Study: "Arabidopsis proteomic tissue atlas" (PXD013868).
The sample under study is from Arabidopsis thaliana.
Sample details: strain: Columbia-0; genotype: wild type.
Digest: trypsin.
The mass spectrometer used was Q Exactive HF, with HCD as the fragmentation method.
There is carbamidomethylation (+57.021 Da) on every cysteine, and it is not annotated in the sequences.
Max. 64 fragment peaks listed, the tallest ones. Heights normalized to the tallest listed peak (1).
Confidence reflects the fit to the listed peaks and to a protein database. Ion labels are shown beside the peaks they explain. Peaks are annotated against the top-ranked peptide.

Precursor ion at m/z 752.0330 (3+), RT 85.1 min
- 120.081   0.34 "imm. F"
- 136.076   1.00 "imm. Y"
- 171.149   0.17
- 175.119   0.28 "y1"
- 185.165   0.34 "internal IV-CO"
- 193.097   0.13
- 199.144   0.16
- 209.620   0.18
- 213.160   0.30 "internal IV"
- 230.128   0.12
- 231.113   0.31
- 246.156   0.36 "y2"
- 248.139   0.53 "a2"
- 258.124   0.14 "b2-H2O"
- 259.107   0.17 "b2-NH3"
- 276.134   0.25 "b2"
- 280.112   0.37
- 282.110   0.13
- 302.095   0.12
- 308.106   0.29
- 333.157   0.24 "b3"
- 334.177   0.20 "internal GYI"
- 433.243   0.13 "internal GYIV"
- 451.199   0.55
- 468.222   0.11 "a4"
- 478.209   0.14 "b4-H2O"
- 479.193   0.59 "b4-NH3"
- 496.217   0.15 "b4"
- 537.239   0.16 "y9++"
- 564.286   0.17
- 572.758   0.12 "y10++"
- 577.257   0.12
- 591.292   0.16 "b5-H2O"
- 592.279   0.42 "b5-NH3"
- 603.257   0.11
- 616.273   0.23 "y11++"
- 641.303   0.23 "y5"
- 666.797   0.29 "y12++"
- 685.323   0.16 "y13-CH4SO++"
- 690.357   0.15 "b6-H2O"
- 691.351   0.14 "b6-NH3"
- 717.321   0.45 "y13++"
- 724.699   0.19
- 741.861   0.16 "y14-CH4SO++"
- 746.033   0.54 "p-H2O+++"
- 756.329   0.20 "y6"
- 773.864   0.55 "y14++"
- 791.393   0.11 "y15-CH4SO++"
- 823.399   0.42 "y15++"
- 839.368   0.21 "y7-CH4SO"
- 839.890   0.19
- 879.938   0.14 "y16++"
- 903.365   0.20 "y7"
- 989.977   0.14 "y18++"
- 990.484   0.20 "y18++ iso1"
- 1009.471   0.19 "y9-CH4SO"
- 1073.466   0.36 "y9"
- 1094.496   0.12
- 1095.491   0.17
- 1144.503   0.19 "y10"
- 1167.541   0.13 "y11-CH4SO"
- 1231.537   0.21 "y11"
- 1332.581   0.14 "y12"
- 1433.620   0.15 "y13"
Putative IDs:
#1 QFGYIVLTTSAGIM(+15.99)DHEEAR [very strong]
Modifications: oxidation on M14 | Theoretical neutral mass: 2253.0736 Da | Precursor error: +1.6 ppm | Share of listed intensity explained: 77% | Bond coverage: 15 of 19 | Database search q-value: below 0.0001 | Order not fixed by the main ion series: Q1-F2, G12-I13, H16-E18